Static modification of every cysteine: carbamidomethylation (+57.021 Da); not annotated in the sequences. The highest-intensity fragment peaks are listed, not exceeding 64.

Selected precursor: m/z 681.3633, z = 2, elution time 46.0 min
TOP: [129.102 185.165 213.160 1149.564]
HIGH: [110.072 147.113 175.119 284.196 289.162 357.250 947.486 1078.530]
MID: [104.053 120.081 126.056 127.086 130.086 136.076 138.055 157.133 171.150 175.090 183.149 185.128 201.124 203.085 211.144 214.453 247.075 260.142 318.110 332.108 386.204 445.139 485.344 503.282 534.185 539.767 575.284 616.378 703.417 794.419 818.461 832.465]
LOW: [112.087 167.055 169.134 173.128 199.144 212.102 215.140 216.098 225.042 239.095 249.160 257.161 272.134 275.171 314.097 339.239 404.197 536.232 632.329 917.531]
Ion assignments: y1 +K at 147.113; y3 +PI at 357.250; y4 +K at 485.344; y6 +SM at 703.417; y7 +E at 832.465; y8 +D at 947.486; y9 +M at 1078.530; y9 2+ at 539.767; y10 +A at 1149.564; y10 2+ at 575.284; b2 +VL at 213.160; b3 +A at 284.196; y1-H2O at 129.102; y1-NH3 at 130.086; y3-H2O at 339.239; a2 at 185.165; internal LA-CO at 157.133; internal AM-CO at 175.090; internal PI-CO at 183.149; internal LA at 185.128; internal AM at 203.085; internal PI at 211.144; internal MD at 247.075; internal MK at 260.142; internal DES-H2O at 314.097; internal AMD at 318.110; internal DES at 332.108; imm M at 104.053
Assignment: VLAMDESMKPIK (very strong, 99%)
Modifications: none; Theoretical neutral mass: 1360.7094 Da; Intensity explained: 67%; Backbone bonds with an ion: 8 of 11; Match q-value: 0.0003; Taxon: Dreissena polymorpha; Observed mass: 1360.712 Da; Order not shown by the fragments: V1-L2, S7-M8, P10-I11

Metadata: The sample was obtained from Dreissena polymorpha. Digested with trypsin. Instrument: Q Exactive HF.